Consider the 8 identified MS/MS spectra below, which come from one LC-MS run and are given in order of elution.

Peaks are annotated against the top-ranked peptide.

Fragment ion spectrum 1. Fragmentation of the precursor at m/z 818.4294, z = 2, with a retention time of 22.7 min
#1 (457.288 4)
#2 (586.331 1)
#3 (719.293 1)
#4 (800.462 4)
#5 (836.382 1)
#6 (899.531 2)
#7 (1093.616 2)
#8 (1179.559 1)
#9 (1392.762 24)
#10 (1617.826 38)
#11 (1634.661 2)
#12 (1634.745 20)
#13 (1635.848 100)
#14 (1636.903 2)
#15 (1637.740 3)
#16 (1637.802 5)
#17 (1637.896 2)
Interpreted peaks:
ion	m/z
y4	457.288
y5 +E	586.331
y7 +TL	800.462
y8 +V	899.531
y10 +GH	1093.616
y13 +PTT	1392.762
b8	836.382
b11 +TLE	1179.559
precursor	1635.848
First choice: QDPTTGHVTLEPGKR [0.90]

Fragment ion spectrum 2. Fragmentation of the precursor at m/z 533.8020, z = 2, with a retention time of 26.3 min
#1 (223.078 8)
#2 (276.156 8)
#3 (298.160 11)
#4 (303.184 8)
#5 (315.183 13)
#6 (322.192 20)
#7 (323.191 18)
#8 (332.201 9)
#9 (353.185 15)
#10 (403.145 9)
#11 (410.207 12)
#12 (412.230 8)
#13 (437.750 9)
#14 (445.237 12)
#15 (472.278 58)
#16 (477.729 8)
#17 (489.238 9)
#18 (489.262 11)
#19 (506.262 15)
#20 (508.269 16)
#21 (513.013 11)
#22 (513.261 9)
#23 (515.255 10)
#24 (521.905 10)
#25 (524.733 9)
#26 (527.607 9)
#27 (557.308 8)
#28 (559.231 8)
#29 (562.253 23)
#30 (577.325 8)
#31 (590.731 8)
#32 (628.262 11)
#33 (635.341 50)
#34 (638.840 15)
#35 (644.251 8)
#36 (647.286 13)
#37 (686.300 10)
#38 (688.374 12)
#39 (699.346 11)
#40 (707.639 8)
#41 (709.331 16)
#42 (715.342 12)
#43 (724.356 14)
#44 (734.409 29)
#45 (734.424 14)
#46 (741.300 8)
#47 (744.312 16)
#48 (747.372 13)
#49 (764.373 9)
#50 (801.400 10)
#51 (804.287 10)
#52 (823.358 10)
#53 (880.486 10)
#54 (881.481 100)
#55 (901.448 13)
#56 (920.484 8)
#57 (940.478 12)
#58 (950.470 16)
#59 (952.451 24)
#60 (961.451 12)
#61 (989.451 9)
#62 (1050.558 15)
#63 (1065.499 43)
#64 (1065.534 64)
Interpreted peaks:
ion	m/z
y2 +EK	276.156
y4 +PV	472.278
y5 +Y	635.341
y6 +V	734.409
y7 +F	881.481
b8	920.484
b3-H2O	315.183
FVY internal	410.207
YPVE internal	489.238
First choice: GKFVYPVEK [0.99]

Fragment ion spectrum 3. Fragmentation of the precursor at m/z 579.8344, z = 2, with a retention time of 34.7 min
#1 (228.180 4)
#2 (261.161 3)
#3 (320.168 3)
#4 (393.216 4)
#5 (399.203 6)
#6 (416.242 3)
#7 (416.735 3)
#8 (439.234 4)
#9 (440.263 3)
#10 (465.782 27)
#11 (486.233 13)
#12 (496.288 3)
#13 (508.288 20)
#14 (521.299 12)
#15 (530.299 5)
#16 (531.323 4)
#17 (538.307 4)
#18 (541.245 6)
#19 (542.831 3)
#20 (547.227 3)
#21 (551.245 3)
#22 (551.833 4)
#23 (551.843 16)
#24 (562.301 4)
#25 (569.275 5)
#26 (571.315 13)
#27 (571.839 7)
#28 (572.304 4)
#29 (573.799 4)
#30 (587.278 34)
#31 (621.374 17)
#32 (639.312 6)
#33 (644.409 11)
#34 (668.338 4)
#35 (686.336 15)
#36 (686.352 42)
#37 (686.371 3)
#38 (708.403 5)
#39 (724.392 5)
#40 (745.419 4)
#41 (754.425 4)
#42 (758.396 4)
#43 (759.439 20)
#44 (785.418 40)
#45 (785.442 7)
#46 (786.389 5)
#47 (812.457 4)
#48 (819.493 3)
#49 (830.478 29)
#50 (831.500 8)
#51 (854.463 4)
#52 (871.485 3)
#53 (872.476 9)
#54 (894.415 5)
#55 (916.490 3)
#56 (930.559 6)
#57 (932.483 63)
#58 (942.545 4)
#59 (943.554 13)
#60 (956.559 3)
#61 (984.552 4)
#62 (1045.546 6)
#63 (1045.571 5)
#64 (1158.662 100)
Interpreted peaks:
ion	m/z
y3 +HDK	399.203
y4 +S	486.233
y5 +T	587.278
y6 +V	686.352
y7 +V	785.418
y7 2+	393.216
y8 +F	932.483
y9 +L	1045.571
y5-H2O	569.275
y6-H2O	668.338
b8-H2O 2+	440.263
precursor-NH3 2+	571.315
precursor	1158.662
First choice: ILFVVTSHDK [0.99]

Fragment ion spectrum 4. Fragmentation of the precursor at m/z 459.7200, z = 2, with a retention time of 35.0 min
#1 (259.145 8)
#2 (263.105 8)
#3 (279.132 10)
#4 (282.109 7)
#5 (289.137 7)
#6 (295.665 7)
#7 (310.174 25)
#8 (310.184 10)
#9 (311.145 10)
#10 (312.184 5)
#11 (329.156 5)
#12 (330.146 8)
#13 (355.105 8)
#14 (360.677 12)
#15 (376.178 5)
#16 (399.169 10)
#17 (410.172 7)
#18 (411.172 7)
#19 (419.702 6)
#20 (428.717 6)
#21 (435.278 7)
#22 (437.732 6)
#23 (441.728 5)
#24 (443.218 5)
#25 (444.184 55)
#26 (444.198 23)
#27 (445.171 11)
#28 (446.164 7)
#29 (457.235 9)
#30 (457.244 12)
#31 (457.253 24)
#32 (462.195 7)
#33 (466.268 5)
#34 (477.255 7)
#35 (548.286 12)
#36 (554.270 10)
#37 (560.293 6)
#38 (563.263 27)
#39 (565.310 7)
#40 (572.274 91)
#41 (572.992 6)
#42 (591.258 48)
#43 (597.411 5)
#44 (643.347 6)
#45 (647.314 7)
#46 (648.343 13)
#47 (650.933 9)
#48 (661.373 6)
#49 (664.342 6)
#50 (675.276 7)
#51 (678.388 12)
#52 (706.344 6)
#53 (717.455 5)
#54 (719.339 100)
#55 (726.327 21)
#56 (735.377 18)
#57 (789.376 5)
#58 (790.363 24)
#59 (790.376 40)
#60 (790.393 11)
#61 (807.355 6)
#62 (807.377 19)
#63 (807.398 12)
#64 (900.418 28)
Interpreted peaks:
ion	m/z
y2 +YK	310.174
y3 +F	457.244
y4 +D	572.274
y5 +F	719.339
y6 +A	790.376
b4	462.195
y4-H2O	554.270
b3-H2O	329.156
b3-NH3	330.146
b4-H2O	444.184
b4-NH3	445.171
b5-H2O	591.258
FDF internal	410.172
First choice: QAFDFYK [0.99]

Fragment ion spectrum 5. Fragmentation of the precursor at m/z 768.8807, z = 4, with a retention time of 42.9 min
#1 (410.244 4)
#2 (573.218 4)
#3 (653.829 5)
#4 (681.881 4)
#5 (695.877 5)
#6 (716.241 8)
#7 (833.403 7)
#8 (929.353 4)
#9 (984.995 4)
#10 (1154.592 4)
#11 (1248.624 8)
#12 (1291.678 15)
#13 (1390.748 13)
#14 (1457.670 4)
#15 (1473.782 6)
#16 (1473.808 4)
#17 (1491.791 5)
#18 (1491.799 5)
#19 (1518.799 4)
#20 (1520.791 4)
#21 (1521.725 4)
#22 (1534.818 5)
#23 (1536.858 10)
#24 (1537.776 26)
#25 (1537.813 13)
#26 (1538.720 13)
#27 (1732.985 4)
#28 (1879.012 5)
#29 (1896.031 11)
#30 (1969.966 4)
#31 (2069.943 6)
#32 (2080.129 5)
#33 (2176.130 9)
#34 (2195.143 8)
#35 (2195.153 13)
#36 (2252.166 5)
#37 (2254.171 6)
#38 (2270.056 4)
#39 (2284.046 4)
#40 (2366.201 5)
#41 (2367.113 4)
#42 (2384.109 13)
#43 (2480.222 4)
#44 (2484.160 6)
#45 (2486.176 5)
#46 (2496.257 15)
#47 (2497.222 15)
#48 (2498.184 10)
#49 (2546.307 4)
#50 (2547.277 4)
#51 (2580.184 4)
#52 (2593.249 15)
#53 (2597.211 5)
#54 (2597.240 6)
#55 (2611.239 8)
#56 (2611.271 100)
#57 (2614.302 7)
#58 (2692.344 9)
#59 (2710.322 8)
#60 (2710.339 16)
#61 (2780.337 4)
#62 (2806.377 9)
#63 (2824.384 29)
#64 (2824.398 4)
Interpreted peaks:
ion	m/z
b12	1291.678
b13 +V	1390.748
b13 2+	695.877
b14 +T	1491.791
b16 +LK	1732.985
b17 +Y	1896.031
b19 +PS	2080.129
b20 +D	2195.143
b21 +G	2252.166
b23 +DE	2496.257
b23 2+	1248.624
b24 +D	2611.271
b25 +V	2710.339
b26 +N	2824.384
b4-H2O	410.244
b14-H2O	1473.782
b17-NH3	1879.012
b24-H2O	2593.249
b25-H2O	2692.344
b26-H2O	2806.377
First choice: LLNSITRPGSDHVTLKYPSDGDEDVNVM [0.90]

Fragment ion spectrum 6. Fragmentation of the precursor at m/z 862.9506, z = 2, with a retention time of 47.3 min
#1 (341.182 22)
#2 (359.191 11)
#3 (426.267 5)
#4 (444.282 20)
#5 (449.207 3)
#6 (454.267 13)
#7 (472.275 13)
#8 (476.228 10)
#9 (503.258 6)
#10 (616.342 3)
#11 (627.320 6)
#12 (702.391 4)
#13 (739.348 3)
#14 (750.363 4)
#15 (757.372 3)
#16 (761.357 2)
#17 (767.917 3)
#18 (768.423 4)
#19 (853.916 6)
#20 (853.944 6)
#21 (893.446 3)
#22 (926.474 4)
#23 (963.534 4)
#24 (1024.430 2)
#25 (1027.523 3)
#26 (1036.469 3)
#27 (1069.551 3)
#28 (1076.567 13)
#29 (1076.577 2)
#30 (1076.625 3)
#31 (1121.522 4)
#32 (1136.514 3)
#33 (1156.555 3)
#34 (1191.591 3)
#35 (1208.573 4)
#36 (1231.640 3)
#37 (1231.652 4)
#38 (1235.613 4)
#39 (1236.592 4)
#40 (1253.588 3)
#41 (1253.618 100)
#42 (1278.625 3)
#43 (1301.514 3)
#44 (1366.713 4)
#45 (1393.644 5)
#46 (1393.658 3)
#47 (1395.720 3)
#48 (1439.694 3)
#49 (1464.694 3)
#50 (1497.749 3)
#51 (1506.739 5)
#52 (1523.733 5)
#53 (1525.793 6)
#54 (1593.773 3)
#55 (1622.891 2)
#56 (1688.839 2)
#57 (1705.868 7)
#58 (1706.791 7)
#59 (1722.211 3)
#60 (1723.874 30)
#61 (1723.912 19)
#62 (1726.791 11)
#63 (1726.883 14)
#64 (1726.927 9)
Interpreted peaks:
ion	m/z
y4	503.258
y5 +L	616.342
y7 +YF	926.474
y8 +T	1027.523
y9 +E	1156.555
y10 +P	1253.618
y10 2+	627.320
y11 +I	1366.713
b4	359.191
b5 +I	472.275
y10-H2O	1235.613
y10-NH3	1236.592
y13-H2O	1506.739
b4-H2O	341.182
b5-H2O	454.267
a5	444.282
precursor-H2O 2+	853.944
First choice: SITGIPETYFLNQNK [0.99]

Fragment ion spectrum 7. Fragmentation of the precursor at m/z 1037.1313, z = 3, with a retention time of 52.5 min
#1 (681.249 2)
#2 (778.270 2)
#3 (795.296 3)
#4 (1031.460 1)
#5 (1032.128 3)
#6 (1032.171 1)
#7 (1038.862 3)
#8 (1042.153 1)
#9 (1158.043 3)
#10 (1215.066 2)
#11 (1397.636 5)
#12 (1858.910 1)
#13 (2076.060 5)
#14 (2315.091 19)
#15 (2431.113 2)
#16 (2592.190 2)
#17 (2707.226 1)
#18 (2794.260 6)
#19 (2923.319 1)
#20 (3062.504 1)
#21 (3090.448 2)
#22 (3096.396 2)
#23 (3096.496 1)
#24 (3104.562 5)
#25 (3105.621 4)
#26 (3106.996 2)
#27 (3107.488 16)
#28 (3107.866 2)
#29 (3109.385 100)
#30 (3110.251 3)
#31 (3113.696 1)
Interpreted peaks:
ion	m/z
y16	1858.910
y20	2315.091
y20 2+	1158.043
y21 2+ +N	1215.066
y22 +Y	2592.190
y23 +D	2707.226
y24 +S	2794.260
y24 2+	1397.636
y25 +E	2923.319
b5	681.249
b6 +N	795.296
b6-NH3	778.270
precursor-NH3 3+	1031.460
precursor	3109.385
First choice: WESDYNPEETGLLYVDHC[Carbamidomethyl]VGNVGWNR [0.90]

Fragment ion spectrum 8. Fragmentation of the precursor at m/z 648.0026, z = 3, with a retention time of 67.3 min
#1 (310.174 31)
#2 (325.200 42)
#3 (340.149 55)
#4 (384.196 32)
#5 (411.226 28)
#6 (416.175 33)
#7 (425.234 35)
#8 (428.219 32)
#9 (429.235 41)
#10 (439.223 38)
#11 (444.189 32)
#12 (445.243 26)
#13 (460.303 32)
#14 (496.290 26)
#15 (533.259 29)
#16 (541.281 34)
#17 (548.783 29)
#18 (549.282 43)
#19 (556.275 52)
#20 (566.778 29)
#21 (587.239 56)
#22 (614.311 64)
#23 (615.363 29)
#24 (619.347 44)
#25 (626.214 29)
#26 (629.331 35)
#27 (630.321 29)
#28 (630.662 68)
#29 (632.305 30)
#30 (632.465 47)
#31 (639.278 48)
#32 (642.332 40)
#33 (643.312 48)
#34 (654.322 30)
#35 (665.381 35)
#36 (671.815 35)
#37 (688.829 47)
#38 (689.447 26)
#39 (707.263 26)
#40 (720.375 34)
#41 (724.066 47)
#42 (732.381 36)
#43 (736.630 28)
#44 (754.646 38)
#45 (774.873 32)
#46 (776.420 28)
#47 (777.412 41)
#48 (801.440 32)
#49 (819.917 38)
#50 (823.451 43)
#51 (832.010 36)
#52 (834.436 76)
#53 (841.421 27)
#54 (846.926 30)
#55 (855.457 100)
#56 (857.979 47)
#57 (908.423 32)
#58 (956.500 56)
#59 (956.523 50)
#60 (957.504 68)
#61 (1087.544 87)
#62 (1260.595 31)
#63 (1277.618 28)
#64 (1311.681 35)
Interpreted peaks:
ion	m/z
y2 +YK	310.174
y3 +E	439.223
y5 +LL	665.381
y7 +YQ	956.500
y8 +M	1087.544
b6	614.311
b8 +QL	855.457
b11 +MYQ	1277.618
y6-NH3	776.420
y10-NH3	1311.681
y11-NH3 2+	720.375
b11-NH3	1260.595
precursor-NH3 3+	642.332
y7 isotope	957.504
First choice: SVIDAQQLMYQLLEYK [0.90]

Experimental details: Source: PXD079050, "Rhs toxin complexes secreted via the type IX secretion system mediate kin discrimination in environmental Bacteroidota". The biological material was derived from Chryseobacterium nematophagum. Protein digestion was performed with trypsin. MS instrument: timsTOF HT.